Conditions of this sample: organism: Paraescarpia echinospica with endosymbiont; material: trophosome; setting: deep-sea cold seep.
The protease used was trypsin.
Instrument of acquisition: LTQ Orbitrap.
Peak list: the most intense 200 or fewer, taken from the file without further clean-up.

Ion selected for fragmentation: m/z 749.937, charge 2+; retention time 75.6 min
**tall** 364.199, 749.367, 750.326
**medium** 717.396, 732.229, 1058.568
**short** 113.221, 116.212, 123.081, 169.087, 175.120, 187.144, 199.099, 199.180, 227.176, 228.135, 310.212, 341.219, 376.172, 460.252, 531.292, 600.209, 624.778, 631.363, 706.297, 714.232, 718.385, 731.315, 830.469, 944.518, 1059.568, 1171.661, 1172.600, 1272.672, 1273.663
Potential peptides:
#1 ILTLNNISVAGLDR (prob. 99%)
Modified residues: none
Chemical formula: C65H115N19O21
Calculated monoisotopic mass: 1497.8515 Da
Bond coverage: 9 of 13
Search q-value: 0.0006
Residues whose order the peaks leave open: S8-V9, G11-D13
Peak annotations: {"717.396": "y7", "1058.568": "y10", "341.219": "internal VAGL", "1272.672": "y12", "944.518": "y9", "199.180": "a2", "227.176": "b2", "1059.568": "y10 isotope", "830.469": "y8", "175.120": "y1", "460.252": "y4", "531.292": "y5", "1171.661": "y11", "310.212": "b3-H2O", "228.135": "internal VAG"}